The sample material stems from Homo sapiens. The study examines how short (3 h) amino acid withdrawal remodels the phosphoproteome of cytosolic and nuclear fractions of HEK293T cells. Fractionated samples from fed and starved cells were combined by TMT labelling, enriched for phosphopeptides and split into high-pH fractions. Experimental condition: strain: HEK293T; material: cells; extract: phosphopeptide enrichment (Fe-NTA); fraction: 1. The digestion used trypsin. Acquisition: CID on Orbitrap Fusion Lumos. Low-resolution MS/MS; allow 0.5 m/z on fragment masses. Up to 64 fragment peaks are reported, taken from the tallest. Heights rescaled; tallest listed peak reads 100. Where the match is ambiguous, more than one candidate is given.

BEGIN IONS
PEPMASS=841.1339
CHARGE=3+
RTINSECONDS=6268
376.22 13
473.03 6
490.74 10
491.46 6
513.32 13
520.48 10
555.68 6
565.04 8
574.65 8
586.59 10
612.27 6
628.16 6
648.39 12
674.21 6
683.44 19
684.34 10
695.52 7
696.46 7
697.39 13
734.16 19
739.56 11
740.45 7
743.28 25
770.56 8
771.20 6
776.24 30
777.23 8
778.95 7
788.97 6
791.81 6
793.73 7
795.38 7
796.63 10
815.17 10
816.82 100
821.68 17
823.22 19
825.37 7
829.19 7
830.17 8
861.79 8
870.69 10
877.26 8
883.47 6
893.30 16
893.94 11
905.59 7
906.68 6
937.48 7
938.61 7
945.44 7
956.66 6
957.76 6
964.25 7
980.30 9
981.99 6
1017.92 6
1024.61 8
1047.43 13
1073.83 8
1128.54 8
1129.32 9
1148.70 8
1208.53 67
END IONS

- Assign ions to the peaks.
  376.22 (y1+) | 490.74 (y7++) | 513.32 (y2+) | 648.39 (y10-H3PO4++) | 683.44 (y4+) | 684.34 (y4+ iso1) | 697.39 (y10++) | 796.63 (y5+) | 825.37 (b7-H2O+) | 883.47 (y6+) | 1024.61 (b19-H3PO4++) | 1047.43 (y18++ or y19-H3PO4++) | 1073.83 (b19++) | 1128.54 (b10+) | 1148.70 (y9-H3PO4+)

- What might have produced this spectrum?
  (+229.16)-TPLSTGGTLAFVS(+79.97)PSLAVHK(+229.16) (confident)

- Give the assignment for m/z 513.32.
  At m/z 513.32 the ion is y2+, which denotes the last 2 residues (HK), charge 1+.

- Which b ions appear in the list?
  b10 and b19.